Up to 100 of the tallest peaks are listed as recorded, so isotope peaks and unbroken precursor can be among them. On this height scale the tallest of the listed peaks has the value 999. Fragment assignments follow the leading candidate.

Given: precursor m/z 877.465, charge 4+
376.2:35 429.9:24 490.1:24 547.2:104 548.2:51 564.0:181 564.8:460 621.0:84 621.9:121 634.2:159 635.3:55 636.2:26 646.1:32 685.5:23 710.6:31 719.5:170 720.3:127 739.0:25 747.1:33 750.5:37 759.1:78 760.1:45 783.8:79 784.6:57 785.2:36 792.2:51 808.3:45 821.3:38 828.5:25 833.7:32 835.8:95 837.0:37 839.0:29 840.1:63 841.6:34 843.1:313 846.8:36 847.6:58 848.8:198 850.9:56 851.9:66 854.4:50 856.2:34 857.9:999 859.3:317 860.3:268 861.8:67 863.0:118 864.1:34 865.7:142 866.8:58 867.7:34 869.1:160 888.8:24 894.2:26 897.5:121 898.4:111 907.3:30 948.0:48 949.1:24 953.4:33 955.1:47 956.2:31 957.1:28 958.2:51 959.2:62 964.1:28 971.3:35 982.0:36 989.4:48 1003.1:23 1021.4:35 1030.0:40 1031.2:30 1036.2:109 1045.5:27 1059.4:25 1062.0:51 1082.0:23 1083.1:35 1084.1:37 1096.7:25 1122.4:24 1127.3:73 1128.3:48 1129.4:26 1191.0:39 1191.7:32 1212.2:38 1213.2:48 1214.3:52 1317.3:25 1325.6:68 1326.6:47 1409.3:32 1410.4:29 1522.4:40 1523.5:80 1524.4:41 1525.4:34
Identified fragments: 376.2 is y1, 547.2 is y3 or b3, 634.2 is y4, 635.3 is y4 M+1, 719.5 is y12 2+, 848.8 is b15-H2O 2+ or b15-NH3 2+, 857.9 is b15 2+, 897.5 is y15 2+
Sequences that fit: {"(tmt)-TSEVLVPSN(deam)GTANNVVQEPVNPPADISGNK(tmt)": "60%", "(tmt)-TSEVLVPSNGTANN(deam)VVQEPVNPPADISGNK(tmt)": "10%", "(tmt)-TSEVLVPSNGTAN(deam)NVVQEPVNPPADISGNK(tmt)": "5%"}
Positional isomers that this scan does not fully resolve.

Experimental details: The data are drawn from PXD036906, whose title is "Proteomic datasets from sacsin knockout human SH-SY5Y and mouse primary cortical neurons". The sample is from Mus musculus. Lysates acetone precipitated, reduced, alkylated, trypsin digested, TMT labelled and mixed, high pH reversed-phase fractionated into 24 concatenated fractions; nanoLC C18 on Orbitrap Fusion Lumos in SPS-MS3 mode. The protease here was trypsin. MS/MS fragmentation: CID. MS2 resolution: low (0.5 m/z tolerance).